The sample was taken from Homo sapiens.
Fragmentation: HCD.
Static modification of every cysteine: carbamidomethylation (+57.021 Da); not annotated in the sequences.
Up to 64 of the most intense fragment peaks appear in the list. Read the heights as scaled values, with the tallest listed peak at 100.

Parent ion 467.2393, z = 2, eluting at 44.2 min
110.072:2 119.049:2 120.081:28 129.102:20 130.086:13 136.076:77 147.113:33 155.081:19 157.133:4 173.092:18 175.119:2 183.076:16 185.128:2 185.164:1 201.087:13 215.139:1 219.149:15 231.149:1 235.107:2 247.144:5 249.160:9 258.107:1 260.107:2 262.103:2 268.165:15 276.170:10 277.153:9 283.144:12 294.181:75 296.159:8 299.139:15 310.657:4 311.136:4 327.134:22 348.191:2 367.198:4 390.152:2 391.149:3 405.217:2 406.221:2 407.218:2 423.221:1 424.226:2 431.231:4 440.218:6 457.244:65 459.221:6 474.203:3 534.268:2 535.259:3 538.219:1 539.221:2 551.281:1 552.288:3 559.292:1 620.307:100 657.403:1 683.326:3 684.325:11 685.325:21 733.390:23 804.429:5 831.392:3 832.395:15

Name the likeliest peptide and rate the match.
1. EAIYYFK [confident, 99%]

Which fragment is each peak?
- 120.081: imm F
- 129.102: y1-H2O
- 130.086: y1-NH3
- 136.076: imm Y
- 147.113: y1
- 157.133: int(AI-CO)
- 173.092: a2
- 183.076: b2-H2O
- 185.128: int(AI)
- 201.087: b2
- 276.170: y2-H2O
- 277.153: y2-NH3
- 294.181: y2
- 296.159: b3-H2O
- 299.139: int(YY-CO)
- 310.657: y4^2+
- 327.134: int(YY)
- 348.191: int(AIY)
- 367.198: y5^2+
- 440.218: y3-NH3
- 457.244: y3
- 459.221: b4-H2O
- 474.203: int(YYF)
- 620.307: y4
- 733.390: y5
- 804.429: y6

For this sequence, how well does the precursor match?
Against the calculated m/z of 467.2395, the error is -0.3 ppm.

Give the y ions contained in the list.
y1, y2, y3, y4, y5 and y6.

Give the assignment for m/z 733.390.
That's y5 at m/z 733.390, in other words the last 5 residues (IYYFK), charge 1+.

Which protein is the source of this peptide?
Actin-related protein 2/3 complex subunit 3 (ARPC3, O15145), residues 44 to 50.